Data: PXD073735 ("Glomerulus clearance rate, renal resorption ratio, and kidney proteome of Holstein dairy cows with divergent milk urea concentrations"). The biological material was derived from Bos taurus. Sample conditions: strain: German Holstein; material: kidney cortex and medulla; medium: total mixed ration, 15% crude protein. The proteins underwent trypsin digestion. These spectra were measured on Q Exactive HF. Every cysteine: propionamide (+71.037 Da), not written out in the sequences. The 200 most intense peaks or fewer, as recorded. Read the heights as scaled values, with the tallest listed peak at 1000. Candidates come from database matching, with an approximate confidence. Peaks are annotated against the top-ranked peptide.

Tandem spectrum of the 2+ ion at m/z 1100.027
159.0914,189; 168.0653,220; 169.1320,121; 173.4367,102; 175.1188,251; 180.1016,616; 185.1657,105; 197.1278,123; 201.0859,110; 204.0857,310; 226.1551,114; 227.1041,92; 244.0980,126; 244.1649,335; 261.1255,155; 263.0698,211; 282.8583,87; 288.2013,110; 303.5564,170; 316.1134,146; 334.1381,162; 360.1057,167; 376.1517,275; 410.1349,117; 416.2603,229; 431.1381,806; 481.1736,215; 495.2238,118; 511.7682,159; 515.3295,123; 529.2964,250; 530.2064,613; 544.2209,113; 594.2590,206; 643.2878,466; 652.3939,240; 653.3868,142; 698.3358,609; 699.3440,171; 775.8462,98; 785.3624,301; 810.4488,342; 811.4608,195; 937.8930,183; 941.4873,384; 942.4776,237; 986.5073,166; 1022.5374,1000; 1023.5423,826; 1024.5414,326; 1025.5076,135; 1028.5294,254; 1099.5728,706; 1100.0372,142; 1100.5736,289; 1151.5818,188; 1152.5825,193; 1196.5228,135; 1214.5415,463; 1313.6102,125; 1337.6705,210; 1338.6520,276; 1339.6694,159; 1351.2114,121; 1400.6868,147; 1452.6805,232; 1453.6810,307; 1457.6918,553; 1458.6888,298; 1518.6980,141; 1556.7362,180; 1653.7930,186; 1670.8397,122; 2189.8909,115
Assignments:
159.0914	immonium W
226.1551	y2-H2O
244.1649	y2
316.1134	int(DEA)
360.1057	b3
431.1381	b4
529.2964	y5
530.2064	b5
643.2878	b6
941.4873	y9
1028.5294	y10
1400.6868	y13
1457.6918	y14
1458.6888	y14+i
1556.7362	y15
Leading candidate: DDEAVLVGGEWSPSLDGLDPK (99%)
Molecular formula: C96H147N23O36 | Bond coverage: 10 of 20 | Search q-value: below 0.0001 | Protein: Cell cycle and apoptosis regulator 2 (CCAR2, A0AAA9T525) | Protein positions: 354-374 | Observed mass: 2198.039 Da | Residues whose order the peaks leave open: D1-E3, G9-W11, P13-D16, G17-D19, P20-K21
Apparently also in the isolation window: LM[Oxidation]DFAIEAGDEEGTFSLDWEPDSAHVQLR (3+, m/z 1098.83): y1 175.1188, b2 261.1255, y2 288.2013, b3 376.1517, y3 416.2603, y4 515.3295, b5 594.2590, y9 1022.5374, y10 1151.5818, y12 1452.6805